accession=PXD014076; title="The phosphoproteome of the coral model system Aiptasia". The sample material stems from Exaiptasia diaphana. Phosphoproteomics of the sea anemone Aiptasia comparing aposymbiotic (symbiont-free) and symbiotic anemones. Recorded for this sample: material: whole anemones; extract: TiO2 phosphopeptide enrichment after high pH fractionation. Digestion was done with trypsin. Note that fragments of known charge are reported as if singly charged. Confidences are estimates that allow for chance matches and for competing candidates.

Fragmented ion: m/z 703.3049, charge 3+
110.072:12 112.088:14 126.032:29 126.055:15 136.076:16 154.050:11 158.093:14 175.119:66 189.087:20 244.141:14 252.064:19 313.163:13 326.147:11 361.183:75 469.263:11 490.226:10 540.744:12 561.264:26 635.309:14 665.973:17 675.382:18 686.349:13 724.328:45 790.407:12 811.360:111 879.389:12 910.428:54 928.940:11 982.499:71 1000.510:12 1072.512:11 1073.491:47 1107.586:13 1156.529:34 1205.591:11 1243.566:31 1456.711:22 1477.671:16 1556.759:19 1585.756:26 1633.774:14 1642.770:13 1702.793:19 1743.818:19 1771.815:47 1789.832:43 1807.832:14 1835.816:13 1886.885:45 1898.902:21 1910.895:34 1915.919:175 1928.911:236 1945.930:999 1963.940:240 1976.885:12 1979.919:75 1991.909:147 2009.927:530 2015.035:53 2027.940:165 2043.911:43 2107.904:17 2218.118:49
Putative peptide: RSS(ph)RPHSM(ox)YVSYAEGER [0.65]; alternatively RSSRPHS(ph)M(ox)YVSYAEGER [0.20]; alternatively RS(ph)SRPHSM(ox)YVSYAEGER [0.05]
The site of the modification is ambiguous.
From protein: Uncharacterized protein (A0A913XQA7) | Precursor neutral mass: 2106.893 Da
Annotation, taking the likeliest candidate:
- 811.36: y7
- 361.18: y3
- 175.12: y1
- 910.43: y8
- 1073.49: y9
- 724.33: y6
- 1156.53: y10-CH4SO
- 1243.57: y11-CH4SO
- 561.26: y5
- 2107.90: parent
- 1477.67: y13-CH4SO
- 136.08: immonium Y
- 112.09: immonium R-NH3
- 1633.77: y14-CH4SO
- 158.09: y1-NH3
- 244.14: b2
- 1835.82: b16-H3PO4
- 313.16: b3-H3PO4
- 790.41: b7-H3PO4
- 110.07: immonium H
- 469.26: b4-H3PO4
- 490.23: y4